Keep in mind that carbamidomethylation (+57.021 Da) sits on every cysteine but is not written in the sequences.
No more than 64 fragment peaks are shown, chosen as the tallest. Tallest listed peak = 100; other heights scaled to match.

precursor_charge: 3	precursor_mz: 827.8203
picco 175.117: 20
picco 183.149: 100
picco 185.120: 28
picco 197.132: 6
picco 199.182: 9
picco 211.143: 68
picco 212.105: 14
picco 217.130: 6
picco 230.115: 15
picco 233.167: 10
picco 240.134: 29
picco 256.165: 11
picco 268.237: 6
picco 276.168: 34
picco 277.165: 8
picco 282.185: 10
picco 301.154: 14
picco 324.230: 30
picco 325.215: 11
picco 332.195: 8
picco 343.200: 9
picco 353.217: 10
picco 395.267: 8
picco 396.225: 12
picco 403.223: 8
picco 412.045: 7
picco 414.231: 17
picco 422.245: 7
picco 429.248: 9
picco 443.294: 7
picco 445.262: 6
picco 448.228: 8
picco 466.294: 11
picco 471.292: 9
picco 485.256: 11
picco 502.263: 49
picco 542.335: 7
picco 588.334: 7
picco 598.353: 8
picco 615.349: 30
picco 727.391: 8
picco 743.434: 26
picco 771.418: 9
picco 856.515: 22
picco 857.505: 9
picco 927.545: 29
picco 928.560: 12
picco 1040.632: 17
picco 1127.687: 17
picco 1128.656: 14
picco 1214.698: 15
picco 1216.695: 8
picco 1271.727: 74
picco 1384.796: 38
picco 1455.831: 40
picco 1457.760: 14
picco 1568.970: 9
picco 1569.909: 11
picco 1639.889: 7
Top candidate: AAPILFASAALALGSSLALKLPETR
Assignment confidence: 99%
Modifications: none
Theoretical neutral mass: 2480.4366 Da
Protein's organism: Mus musculus
Peaks accounted for:
- y1, 175.117
- y2, 276.168
- y4, 502.263
- y5, 615.349
- y6, 743.434
- y7, 856.515
- y8, 927.545
- y9, 1040.632
- y10, 1127.687
- y11, 1214.698
- y12, 1271.727
- y13, 1384.796
- y14, 1455.831
- b3, 240.134
- b4, 353.217
- b5, 466.294
- b8, 771.418
- int. PI-28, 183.149
- int. PI, 211.143
- int. AAL, 256.165
- int. LFA, 332.195
- int. PILF, 471.292

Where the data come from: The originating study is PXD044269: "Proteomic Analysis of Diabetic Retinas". The material is from Mus musculus. Sample conditions: strain: C57BL/6J; material: retina; extract: global proteome (no glycan enrichment). For digestion, trypsin was used. Data were collected on LTQ Orbitrap Velos.